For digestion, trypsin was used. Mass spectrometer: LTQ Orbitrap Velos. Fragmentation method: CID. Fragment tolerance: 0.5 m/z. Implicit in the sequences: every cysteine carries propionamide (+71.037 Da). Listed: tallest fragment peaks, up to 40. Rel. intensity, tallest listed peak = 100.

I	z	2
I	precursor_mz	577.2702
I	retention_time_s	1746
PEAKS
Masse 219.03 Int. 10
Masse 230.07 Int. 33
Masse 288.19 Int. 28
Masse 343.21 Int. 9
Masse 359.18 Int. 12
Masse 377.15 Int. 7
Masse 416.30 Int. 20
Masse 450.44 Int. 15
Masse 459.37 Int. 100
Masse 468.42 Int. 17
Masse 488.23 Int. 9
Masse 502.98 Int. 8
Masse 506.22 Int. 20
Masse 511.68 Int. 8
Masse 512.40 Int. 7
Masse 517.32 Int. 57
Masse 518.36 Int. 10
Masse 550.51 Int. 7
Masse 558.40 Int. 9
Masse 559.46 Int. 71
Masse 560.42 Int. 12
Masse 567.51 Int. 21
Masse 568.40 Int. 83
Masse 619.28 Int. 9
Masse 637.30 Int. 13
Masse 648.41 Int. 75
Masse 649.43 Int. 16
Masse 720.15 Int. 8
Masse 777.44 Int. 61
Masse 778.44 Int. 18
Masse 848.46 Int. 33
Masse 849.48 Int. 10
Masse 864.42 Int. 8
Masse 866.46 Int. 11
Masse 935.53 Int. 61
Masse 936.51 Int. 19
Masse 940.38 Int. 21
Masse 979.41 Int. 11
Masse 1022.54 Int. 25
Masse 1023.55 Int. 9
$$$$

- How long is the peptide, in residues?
  Length: 10 residues.

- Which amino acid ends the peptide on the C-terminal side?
  Arginine, written R.

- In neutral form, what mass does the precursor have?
  1152.526 Da, where the mass equals 2 times (m/z − 1.00728).

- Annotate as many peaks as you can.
  219.03 -> b2; 288.19 -> b3-H2O or y2; 359.18 -> b4-H2O; 377.15 -> b4; 416.30 -> y3; 459.37 -> y8-H2O^2; 468.42 -> y8^2; 488.23 -> b5-H2O; 502.98 -> y9-H2O^2; 506.22 -> b5; 517.32 -> y4; 518.36 -> y4 iso1; 568.40 -> precursor-H2O^2; 619.28 -> b6-H2O; 637.30 -> b6; 648.41 -> y5; 649.43 -> y5 iso1; 720.15 -> b7-H2O; 777.44 -> y6; 778.44 -> y6 iso1; 848.46 -> y7; 849.48 -> y7 iso1; 866.46 -> b8; 935.53 -> y8; 936.51 -> y8 iso1; 979.41 -> b9; 1022.54 -> y9; 1023.55 -> y9 iso1

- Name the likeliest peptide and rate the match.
  MSSAEMTQLR - very high